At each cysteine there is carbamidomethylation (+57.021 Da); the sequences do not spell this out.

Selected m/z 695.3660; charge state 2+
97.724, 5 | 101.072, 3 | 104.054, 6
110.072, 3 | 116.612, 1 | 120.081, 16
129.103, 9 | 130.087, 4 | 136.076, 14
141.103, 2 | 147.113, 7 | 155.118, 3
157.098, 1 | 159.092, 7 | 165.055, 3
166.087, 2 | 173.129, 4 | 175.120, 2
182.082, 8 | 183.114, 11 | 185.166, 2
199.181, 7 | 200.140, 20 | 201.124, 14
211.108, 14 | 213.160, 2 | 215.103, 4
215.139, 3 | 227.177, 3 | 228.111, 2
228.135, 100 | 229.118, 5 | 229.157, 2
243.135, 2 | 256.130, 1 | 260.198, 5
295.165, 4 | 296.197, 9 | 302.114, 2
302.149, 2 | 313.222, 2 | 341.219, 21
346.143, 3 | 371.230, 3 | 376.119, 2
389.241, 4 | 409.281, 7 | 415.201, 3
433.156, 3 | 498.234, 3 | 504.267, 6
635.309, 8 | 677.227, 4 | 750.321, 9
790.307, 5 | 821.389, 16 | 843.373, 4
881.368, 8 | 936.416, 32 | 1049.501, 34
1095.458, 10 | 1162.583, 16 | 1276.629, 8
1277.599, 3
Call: INIIDWMDEIK (confidence 0.99)
Modified residues: none
Precursor mass error: +11.8 ppm
Intensity explained: 69%
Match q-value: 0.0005
Observed mass: 1388.717 Da
Cleavage: one end was not made by the enzyme
Peaks accounted for: b2 228.135 | y8 1049.501 | y7 936.416 | b3 341.219 | a2 200.140 | y9 1162.583 | y6 821.389 | int. ID-CO 201.124 | b2-NH3 211.108 | y1-H2O 129.103 | y10 1276.629 | y5 635.309 | int. II-CO 199.181 | y1 147.113 | imm(W) 159.092 | y4 504.267 | imm(M) 104.054 | y2 260.198 | int. ID 229.118 | y1-NH3 130.087 | y3 389.241 | y3-H2O 371.230 | int. DWM 433.156 | int. IDW 415.201 | int. II 227.177 | int. EI-CO 215.139 | int. EI 243.135 | int. MDE 376.119 | a3 313.222 | int. DW 302.114

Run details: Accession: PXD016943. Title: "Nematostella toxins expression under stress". Sample origin: Nematostella vectensis. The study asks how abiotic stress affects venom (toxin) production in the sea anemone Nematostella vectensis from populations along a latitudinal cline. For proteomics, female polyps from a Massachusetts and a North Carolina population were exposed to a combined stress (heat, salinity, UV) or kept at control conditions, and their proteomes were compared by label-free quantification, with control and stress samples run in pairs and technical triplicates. The proteins had been digested by trypsin. Mass spectrometer: Q Exactive. Fragmentation method: HCD.